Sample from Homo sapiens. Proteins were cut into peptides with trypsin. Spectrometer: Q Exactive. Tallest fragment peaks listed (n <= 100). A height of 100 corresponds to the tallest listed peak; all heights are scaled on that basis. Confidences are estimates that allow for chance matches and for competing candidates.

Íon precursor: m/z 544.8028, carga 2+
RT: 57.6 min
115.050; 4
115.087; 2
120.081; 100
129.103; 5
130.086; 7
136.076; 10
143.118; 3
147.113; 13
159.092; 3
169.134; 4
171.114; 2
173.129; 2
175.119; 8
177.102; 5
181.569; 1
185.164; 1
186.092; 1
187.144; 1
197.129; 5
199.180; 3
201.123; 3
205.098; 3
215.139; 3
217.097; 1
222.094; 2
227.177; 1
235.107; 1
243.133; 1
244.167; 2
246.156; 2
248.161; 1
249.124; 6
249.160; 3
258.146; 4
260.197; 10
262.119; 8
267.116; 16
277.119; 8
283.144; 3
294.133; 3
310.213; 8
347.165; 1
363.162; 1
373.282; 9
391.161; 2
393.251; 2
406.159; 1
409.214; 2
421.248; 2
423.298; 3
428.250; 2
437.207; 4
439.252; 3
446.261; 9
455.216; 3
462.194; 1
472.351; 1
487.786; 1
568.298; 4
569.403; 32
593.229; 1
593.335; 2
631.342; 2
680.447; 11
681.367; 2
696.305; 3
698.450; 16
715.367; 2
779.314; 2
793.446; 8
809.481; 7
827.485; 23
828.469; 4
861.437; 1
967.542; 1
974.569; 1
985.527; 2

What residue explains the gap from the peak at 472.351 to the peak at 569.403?
That is a gap of 97.052, so it matches proline (P) (residue mass 97.053).

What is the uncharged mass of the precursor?
(m/z − 1.00728) × 2 = 1087.591 Da.

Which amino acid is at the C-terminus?
K = lysine.

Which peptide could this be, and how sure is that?
GGFEEPVLLK
Est. probability: 99%
Runners-up: none close

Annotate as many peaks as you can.
115.050 → b2
120.081 → imm F
129.103 → y1-H2O
130.086 → y1-NH3
147.113 → y1
169.134 → int(PV-CO)
177.102 → int(GF-CO)
197.129 → int(PV)
199.180 → int(LL-CO)
205.098 → int(GF)
227.177 → int(LL)
249.124 → int(FE-CO)
260.197 → y2
262.119 → b3
277.119 → int(FE)
310.213 → int(PVL)
373.282 → y3
391.161 → b4
406.159 → int(FEE)
423.298 → int(PVLL)
455.216 → int(EEPV)
472.351 → y4
487.786 → y8++
569.403 → y5
680.447 → y6-H2O
698.450 → y6
809.481 → y7-H2O
827.485 → y7
974.569 → y8

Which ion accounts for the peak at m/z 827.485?
The ion at m/z 827.485 is y7, corresponding to the last 7 residues (EEPVLLK), charge 1+.

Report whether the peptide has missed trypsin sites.
No missed sites.

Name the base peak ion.
m/z 120.081 is identified as imm F, representing the immonium ion of phenylalanine.